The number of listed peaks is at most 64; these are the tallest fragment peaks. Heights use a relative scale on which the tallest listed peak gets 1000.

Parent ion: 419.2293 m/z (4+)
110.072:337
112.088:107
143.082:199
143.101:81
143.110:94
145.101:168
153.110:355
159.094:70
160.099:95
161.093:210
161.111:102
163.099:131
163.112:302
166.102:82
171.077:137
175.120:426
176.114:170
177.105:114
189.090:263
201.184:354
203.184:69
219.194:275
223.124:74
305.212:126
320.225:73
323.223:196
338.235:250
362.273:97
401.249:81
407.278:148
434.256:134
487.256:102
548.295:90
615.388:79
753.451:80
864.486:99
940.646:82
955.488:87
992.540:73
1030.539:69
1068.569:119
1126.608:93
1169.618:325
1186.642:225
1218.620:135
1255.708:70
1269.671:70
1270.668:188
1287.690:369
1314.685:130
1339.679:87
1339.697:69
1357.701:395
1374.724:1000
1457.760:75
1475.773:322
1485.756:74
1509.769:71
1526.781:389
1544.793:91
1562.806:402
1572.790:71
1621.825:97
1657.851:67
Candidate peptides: none found

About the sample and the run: The sample was prepared from Homo sapiens. Recorded for this sample: material: wound scraping; clinical group: neuropathic diabetic foot ulcer. Proteins were proteolysed with trypsin. Measured on Q Exactive. Processing: isotope clusters collapsed and converted to charge 1; other peaks left as measured.